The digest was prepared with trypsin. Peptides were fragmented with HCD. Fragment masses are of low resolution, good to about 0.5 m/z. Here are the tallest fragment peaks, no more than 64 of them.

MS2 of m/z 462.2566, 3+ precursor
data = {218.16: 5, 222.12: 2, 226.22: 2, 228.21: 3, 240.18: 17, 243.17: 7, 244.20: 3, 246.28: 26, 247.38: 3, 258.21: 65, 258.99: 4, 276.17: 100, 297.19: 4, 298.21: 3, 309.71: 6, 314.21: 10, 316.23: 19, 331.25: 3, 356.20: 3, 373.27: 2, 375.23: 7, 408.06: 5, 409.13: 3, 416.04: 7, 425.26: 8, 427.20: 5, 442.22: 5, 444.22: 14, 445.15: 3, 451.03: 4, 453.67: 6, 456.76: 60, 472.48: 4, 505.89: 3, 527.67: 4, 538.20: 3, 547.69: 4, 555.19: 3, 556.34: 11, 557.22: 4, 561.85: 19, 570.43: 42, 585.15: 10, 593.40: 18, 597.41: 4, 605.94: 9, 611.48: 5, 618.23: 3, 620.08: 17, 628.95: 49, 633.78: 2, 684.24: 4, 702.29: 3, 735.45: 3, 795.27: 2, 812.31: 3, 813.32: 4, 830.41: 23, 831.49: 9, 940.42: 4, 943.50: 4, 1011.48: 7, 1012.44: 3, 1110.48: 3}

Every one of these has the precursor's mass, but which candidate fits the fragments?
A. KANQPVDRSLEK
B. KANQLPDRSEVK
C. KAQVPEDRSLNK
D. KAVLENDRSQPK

B (KANQLPDRSEVK).

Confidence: very strong
Peak identities:
ion	m/z
y2-H2O	228.21
y2	246.28
b3-NH3	297.19
b3	314.21
b4-NH3	425.26
b4	442.22
y4-H2O	444.22
y4-H2O iso1	445.15
y8^2	472.48
b9^2	505.89
b10^2	570.43
y10^2	593.40
y5	618.23
b11^2 or y11-H2O^2	620.08
y11^2	628.95
y7	830.41
y7 iso1	831.49
y8	943.50